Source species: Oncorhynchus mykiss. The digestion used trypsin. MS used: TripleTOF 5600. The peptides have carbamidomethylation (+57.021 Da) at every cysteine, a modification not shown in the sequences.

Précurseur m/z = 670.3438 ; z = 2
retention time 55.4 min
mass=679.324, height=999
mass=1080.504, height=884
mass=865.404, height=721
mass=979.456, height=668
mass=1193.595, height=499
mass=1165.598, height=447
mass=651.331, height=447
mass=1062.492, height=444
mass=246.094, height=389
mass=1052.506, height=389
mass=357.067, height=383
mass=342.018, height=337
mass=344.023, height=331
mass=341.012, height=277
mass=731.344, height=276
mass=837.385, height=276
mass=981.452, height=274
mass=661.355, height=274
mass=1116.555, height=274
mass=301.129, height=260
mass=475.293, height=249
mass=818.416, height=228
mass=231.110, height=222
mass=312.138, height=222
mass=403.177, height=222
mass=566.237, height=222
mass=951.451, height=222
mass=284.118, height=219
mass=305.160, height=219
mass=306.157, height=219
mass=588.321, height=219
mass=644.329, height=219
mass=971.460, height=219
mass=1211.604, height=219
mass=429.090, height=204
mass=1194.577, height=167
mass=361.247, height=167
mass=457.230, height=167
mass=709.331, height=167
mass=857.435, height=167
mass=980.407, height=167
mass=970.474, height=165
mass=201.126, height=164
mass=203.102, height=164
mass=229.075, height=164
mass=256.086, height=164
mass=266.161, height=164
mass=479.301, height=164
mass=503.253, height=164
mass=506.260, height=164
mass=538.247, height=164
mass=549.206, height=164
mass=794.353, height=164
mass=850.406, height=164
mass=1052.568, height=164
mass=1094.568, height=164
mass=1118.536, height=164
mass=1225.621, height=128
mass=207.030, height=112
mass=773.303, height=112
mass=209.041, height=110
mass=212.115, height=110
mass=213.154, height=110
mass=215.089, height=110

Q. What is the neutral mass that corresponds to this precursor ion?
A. The m/z less the proton mass (1.00728), all multiplied by 2, is 1338.673 Da.

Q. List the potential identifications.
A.
1) MRDYIWNTLK | firm, 99%

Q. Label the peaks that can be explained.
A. y3 at 361.247 | y4 at 475.293 | y5 at 661.355 | b3 at 403.177 | b4 at 566.237 | b5 at 679.324 | b6 at 865.404 | b7 at 979.456 | b8 at 1080.504 | b9 at 1193.595 | y5-NH3 at 644.329 | b4-NH3 at 549.206 | b8-H2O at 1062.492 | a4 at 538.247 | a5 at 651.331 | a7 at 951.451 | a8 at 1052.506

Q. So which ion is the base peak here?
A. The signal at m/z 679.324 is annotated b5: the first 5 residues (MRDYI), charge 1+.

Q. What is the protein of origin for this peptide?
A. Citrate synthase (LOC110492108, A0A8C7RZ10), residues 369 to 378; it is shared, with other genes numbering 9.

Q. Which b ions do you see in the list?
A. b3, b4, b5, b6, b7, b8 and b9.

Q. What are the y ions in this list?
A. y3, y4 and y5.